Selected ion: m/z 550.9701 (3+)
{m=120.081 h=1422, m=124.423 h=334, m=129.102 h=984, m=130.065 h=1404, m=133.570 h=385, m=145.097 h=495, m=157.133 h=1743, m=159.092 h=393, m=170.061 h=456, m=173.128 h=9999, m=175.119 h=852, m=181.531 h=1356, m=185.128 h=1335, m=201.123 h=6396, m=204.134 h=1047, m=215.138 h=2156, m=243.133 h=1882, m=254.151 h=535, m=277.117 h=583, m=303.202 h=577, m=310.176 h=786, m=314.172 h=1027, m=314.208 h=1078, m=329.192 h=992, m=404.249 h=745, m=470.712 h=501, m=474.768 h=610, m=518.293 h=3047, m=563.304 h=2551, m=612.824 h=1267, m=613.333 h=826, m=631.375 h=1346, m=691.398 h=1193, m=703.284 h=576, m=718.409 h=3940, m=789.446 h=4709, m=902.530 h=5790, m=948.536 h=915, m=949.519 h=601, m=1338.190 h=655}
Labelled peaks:
- 120.08: immonium F
- 175.12: y1+
- 215.14: a2+
- 243.13: b2+
- 314.17: b3+
- 329.19: y3+
- 474.77: y9++
- 563.30: y5+
- 612.82: y11++
- 691.40: y6+
- 948.54: y9+
Peptide call: LEAIFESGIKPHPGR
Confidence in the match: confident
PTMs: none | Monoisotopic mass: 1649.8889 Da | Precursor error: -0.3 ppm | Explained intensity: 22% | Neutral mass: 1649.888 Da | Order not shown by the fragments: L1-E2, F5-E6, S7-I9, P11-H12, P13-G14

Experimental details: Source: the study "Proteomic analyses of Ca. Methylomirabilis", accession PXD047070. Organism: Methylomirabilis (SeqCode). Recorded for this sample: treatment: methane-dependent complete denitrification; method: LC-MS/MS data-dependent acquisition. Digested with trypsin. MS2 fragmentation method: HCD.